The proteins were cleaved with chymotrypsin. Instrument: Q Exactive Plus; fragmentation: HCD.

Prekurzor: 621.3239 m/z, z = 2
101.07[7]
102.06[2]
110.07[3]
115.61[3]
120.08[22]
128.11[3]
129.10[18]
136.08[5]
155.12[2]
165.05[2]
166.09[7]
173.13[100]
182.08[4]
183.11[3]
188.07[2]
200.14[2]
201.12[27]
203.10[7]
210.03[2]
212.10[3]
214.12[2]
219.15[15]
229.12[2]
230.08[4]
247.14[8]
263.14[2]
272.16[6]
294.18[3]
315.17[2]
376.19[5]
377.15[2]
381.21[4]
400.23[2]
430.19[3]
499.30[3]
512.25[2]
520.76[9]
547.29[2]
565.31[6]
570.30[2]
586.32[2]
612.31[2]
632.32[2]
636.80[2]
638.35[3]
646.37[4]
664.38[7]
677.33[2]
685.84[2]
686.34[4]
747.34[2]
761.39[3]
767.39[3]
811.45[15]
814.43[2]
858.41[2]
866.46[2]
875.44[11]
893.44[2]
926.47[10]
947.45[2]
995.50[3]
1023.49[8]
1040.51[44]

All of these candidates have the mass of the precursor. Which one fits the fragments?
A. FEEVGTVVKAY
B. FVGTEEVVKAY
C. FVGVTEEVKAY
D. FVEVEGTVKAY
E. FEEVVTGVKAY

Best fit: D
b and y ion matches: 2 for A, 4 for B, 4 for C, 8 for D and 3 for E.

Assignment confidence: 99%
Explained peaks: 102.06 -> E immonium, 120.08 -> F immonium, 136.08 -> Y immonium, 182.08 -> y1, 219.15 -> a2, 247.14 -> b2, 376.19 -> b3, 381.21 -> y3, 612.31 -> prec-H2O++, 638.35 -> y6, 767.39 -> y7, 866.46 -> y8, 995.50 -> y9